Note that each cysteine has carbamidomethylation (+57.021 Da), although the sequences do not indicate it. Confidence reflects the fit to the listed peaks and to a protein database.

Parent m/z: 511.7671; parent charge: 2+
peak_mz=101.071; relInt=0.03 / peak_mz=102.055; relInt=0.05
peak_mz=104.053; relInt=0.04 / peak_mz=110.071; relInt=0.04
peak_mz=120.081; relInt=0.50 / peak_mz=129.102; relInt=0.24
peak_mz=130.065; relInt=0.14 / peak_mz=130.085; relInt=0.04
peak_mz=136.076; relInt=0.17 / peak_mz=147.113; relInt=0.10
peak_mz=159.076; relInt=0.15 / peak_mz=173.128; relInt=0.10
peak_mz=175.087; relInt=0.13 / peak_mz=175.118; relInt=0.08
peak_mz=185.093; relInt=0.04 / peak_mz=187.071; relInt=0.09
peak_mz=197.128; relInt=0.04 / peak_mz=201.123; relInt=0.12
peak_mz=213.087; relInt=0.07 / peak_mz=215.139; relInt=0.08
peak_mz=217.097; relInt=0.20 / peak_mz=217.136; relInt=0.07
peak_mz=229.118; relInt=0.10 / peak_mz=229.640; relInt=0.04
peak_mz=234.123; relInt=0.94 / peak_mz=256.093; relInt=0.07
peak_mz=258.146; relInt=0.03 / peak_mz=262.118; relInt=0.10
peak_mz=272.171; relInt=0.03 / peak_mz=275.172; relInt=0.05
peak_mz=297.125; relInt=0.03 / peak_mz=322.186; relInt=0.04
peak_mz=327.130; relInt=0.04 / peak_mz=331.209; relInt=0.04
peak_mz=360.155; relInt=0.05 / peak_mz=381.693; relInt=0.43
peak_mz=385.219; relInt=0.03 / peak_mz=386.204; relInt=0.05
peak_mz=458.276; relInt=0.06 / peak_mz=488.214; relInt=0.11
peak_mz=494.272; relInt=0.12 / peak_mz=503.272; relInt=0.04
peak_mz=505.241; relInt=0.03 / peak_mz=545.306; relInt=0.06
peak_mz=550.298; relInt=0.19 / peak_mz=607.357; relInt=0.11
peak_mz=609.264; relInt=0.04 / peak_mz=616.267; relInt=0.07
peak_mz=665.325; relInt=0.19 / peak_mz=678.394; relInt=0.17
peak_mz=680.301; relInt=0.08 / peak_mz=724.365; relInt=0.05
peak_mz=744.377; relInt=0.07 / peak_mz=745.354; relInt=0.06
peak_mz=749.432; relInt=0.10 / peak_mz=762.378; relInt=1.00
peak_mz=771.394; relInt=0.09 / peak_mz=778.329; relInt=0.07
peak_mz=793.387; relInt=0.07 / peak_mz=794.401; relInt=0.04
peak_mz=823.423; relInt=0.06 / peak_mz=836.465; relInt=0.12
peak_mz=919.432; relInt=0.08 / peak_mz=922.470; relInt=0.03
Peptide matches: {"DASAAIYGVR": "98%"}
Intensity explained: 16%
Annotated peaks:
m/z 175.118: y1
m/z 331.209: y3
m/z 494.272: y4
m/z 607.357: y5
m/z 678.394: y6
m/z 749.432: y7
m/z 836.465: y8
m/z 187.071: b2
m/z 256.093: b3-H2O
m/z 327.130: b4-H2O
m/z 159.076: a2
m/z 136.076: imm(Y)

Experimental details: The proteins were cleaved with trypsin. Mass spectrometer Orbitrap Exploris 480, fragmentation HCD.